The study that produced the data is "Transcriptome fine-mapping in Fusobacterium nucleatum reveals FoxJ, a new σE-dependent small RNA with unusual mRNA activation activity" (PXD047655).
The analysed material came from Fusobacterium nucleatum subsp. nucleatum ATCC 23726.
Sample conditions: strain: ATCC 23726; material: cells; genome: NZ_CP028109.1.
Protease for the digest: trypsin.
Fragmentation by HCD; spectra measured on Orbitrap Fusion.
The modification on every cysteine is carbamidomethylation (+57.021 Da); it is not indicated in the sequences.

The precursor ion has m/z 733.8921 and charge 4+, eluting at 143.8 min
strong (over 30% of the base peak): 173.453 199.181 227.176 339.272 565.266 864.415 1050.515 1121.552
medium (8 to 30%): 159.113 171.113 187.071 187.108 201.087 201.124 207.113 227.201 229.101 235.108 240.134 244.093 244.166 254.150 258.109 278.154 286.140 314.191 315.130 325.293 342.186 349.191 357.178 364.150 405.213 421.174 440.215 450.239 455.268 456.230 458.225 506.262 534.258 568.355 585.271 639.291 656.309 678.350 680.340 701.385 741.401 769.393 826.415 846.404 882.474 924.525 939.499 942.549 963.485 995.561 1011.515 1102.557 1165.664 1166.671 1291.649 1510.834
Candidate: ILIPMINEAIGIYAEGIASVEGIDTAMK
Confidence in the match: very strong, 99%
Elemental formula: C131H218N30O41S2 | Monoisotopic mass: 2931.5337 Da | Error: +1.9 ppm | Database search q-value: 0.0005 | Protein match: 3-hydroxyacyl-CoA dehydrogenase, NAD binding domain protein (hbd, D5RAC0) | Protein positions: 187-214 | Protein's organism: Fusobacterium nucleatum | Observed mass: 2931.539 Da | Stretches of unproven order: I3-M5, I6-E8, I10-G11, I12-E15, G16-I17, E21-G22, M27-K28
Ions assigned: 227.176 b2, 864.415 y8, 199.181 a2, 1121.552 y11, 1050.515 y10, 565.266 y5, 656.309 int. PMINEA, 450.239 y4, 207.113 int. YA-CO, 585.271 int. PMINE, 456.230 int. PMIN, 235.108 int. YA, 846.404 y8-H2O, 963.485 y9, 278.154 y2, 258.109 int. AEG, 568.355 b5, 421.174 int. YAEG, 995.561 b9, 349.191 y3, 364.150 int. YAE, 229.101 int. PM, 315.130 int. NEA, 201.087 int. EA, 159.113 int. SV-CO, 244.093 int. NE, 924.525 b8, 286.140 int. VEG, 342.186 int. IPM, 1291.649 y13, 171.113 int. IG, 678.350 y6, 1166.671 b11 isotope, 455.268 int. LIPM, 405.213 int. GIYA, 187.071 int. EG, 1165.664 b11, 357.178 int. INE, 187.108 int. SV